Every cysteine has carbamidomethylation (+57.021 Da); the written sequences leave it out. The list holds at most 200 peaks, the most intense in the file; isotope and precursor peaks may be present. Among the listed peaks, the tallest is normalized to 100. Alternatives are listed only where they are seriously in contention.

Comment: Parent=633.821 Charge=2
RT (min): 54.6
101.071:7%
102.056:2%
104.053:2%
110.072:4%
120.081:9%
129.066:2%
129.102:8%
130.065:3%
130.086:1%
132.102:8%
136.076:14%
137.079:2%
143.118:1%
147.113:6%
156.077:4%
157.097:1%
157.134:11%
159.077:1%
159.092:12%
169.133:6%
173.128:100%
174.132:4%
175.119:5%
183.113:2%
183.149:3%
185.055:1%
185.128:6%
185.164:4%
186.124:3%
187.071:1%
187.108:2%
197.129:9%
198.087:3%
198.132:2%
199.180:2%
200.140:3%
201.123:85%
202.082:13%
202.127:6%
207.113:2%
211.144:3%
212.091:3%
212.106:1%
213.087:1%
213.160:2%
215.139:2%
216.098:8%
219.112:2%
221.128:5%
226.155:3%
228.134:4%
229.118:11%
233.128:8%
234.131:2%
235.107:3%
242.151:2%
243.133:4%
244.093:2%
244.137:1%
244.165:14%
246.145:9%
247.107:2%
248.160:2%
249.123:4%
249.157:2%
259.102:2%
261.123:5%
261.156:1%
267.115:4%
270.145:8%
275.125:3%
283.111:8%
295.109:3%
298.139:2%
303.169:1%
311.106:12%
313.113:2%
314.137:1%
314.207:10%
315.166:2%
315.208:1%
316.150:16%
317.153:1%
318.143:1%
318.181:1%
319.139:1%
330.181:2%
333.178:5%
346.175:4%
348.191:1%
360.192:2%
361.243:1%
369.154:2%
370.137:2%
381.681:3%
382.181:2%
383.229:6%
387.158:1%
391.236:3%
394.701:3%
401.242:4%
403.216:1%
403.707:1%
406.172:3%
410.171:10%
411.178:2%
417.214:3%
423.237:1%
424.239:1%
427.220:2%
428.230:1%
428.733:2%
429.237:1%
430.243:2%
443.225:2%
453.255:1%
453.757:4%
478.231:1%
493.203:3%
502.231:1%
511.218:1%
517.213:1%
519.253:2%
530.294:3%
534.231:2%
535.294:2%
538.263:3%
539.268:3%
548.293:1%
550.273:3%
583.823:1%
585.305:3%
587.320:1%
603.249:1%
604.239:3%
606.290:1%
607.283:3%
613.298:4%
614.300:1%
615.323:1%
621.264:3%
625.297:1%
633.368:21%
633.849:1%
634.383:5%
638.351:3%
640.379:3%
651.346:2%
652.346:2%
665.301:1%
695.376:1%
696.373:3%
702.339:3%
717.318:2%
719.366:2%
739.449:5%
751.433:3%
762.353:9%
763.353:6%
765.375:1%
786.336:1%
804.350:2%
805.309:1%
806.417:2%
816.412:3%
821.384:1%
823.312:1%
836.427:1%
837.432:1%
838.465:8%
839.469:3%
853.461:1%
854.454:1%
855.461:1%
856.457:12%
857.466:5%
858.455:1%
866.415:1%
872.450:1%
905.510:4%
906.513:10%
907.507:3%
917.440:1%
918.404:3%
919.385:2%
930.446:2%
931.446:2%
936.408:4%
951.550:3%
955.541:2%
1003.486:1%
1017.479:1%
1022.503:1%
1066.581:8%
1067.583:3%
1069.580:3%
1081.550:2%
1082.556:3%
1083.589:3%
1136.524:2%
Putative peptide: TVLSFGNSQSNL (confidence 99%)
Modifications: none | Calculated mass: 1265.6252 Da | Taxon: Psylliodes chrysocephalus
Interpreted peaks: [(101.071, "Imm-Q"), (120.081, "Imm-F"), (132.102, "y1"), (173.128, "a2"), (174.132, "a2 M+1"), (183.113, "b2-H2O"), (185.164, "internal-VL-CO"), (198.087, "internal-SQ-H2O"), (201.123, "b2"), (202.082, "internal-NS"), (202.127, "b2 M+1"), (207.113, "internal-SF-CO"), (213.160, "internal-VL"), (216.098, "internal-SQ"), (228.134, "y2-H2O"), (229.118, "y2-NH3"), (235.107, "internal-SF"), (246.145, "y2"), (259.102, "internal-GNS"), (314.207, "b3"), (315.166, "y3-H2O"), (315.208, "b3 M+1"), (316.150, "y3-NH3"), (317.153, "y3-NH3 M+1"), (319.139, "internal-FGN"), (330.181, "internal-LSF-H2O"), (333.178, "y3"), (348.191, "internal-LSF"), (383.229, "b4-H2O"), (401.242, "b4"), (406.172, "internal-SFGN"), (443.225, "y4-H2O"), (530.294, "b5-H2O"), (587.320, "b6-H2O"), (702.339, "b7-NH3"), (719.366, "b7"), (917.440, "b9-NH3"), (936.408, "y9-NH3"), (1003.486, "b10-H2O")]

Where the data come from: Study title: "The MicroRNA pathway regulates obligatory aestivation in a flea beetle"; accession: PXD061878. This one is from Psylliodes chrysocephalus. The peptides result from digestion with trypsin. Acquisition details: instrument Q Exactive, fragmentation HCD.